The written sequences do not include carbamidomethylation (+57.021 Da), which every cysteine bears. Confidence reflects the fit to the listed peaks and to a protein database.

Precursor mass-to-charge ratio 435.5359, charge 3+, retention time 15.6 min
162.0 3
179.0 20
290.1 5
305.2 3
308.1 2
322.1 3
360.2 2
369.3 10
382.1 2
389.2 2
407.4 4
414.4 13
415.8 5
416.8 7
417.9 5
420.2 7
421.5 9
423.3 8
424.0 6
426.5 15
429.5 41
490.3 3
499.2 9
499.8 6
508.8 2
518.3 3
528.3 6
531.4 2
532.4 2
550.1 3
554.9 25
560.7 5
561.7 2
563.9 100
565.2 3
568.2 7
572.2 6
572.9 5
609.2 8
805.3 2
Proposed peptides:
1. ALHTADKPYEC: 85%
Chemical formula: C56H85N15O19S; Calculated monoisotopic mass: 1303.5867 Da; Error: -0.6 ppm
Interpreted peaks: 563.9: b10²⁺, 429.5: precursor-H2O³⁺, 554.9: b10-H2O²⁺, 179.0: y1, 369.3: b7²⁺, 499.2: b9²⁺, 423.3: b4, 609.2: b6, 568.2: y4, 290.1: y2-H2O, 560.7: y9²⁺, 550.1: y4-H2O, 322.1: b3, 308.1: y2

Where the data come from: Sample conditions: run type: standard; material: synthetic tryptic peptide pool. Measured on Orbitrap Fusion ETD (CID). MS2 resolution: low (0.5 m/z tolerance). Source: synthetic peptides.